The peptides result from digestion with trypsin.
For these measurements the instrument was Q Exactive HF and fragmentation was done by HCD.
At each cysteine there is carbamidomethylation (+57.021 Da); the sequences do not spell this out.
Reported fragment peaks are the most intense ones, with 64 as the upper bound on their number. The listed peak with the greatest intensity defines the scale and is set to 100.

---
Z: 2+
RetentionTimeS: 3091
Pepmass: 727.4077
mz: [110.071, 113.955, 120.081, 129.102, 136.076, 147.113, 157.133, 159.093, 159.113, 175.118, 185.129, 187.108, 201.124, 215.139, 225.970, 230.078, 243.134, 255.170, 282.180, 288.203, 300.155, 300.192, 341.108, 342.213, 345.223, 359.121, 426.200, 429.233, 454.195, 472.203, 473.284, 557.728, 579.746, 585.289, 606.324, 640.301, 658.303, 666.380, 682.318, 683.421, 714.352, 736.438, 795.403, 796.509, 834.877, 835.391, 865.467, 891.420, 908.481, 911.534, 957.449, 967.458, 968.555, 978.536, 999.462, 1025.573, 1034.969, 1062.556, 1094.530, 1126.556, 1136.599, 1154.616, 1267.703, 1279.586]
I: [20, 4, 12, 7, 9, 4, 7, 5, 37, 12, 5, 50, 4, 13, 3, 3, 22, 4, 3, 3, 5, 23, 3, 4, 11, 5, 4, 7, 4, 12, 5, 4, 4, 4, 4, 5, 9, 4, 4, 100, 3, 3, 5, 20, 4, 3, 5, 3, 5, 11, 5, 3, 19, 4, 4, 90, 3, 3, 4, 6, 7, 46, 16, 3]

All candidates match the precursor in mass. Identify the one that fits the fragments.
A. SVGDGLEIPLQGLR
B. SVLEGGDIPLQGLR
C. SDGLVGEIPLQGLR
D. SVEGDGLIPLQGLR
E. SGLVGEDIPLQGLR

Option B, SVLEGGDIPLQGLR. Matched b and y ions: 9 for A, 15 for B, 7 for C, 9 for D and 8 for E.

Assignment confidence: secure
Assignments: 159.113 a2; 175.118 y1; 187.108 b2; 215.139 LE-CO internal; 230.078 GGD internal; 243.134 LE internal; 282.180 b3-H2O; 288.203 y2; 300.155 LEG internal; 300.192 b3; 345.223 y3; 359.121 EGGD internal; 429.233 b4; 473.284 y4; 640.301 b7-H2O; 658.303 b7; 683.421 y6; 796.509 y7; 911.534 y8; 968.555 y9; 1025.573 y10; 1136.599 y11-H2O; 1154.616 y11; 1267.703 y12